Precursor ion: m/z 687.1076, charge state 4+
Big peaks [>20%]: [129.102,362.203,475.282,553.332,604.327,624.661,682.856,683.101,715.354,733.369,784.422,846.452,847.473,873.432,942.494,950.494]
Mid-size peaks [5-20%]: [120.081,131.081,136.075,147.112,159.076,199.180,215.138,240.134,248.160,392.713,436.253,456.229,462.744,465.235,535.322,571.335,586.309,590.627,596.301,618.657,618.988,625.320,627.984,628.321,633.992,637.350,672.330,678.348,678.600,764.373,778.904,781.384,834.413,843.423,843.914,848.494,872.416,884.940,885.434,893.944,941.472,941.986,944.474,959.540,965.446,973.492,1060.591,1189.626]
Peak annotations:
147.11,y1 +K
248.16,y2 +T
362.20,y3 +N
475.28,y4 +L
604.33,y5 +E
733.37,y6 +E
846.45,y7 +I
959.54,y8 +I
1060.59,y9 +T
1189.63,y10 +E
973.49,y16^2
672.33,b6
465.24,b8^2 +KE
586.31,b10^2 +EI
778.90,b13^2 +QEK
843.42,b14^2 +E
893.94,b15^2 +T
596.30,b15^3
950.49,b16^2 +I
633.99,b16^3
129.10,y1-18
715.35,y6-18
456.23,b8-18^2
834.41,b14-18^2
884.94,b15-18^2
885.43,b15-17^2
941.47,b16-18^2
941.99,b16-17^2
682.86,precursor-17^4
215.14,internal TI
683.10,precursor-17^4 M+1
Possible sequences: {"KVENSNKEEIQEKETIIEELNTK": 0.99}
Precursor error: -2.4 ppm
Organism: Homo sapiens

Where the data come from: Organism: Homo sapiens. Proteins were subjected to digestion with trypsin. The spectra were recorded with HCD fragmentation.